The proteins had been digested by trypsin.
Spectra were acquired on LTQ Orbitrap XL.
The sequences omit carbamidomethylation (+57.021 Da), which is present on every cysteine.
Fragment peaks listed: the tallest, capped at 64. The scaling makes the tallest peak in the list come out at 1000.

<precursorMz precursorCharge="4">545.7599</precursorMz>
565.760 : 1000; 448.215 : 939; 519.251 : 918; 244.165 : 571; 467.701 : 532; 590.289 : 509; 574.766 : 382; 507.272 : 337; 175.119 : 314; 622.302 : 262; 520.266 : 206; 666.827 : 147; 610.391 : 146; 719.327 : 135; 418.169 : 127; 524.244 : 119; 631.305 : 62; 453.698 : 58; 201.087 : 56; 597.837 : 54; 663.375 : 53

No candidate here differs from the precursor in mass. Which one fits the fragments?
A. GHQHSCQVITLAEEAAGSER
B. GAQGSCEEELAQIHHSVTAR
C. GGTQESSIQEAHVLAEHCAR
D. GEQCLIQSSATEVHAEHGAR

A, sequence GHQHSCQVITLAEEAAGSER. How many b and y ions does each candidate match? 11 for A, 1 for B, 1 for C and 1 for D.

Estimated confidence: near certain
Marked peaks:
175.119  y1
201.087  internal AE
418.169  b7++
448.215  y4
467.701  b8++
519.251  y5
524.244  b9++
565.760  b10-H2O++
574.766  b10++
590.289  y6
622.302  b11-H2O++
631.305  b11++
666.827  b12++
719.327  y7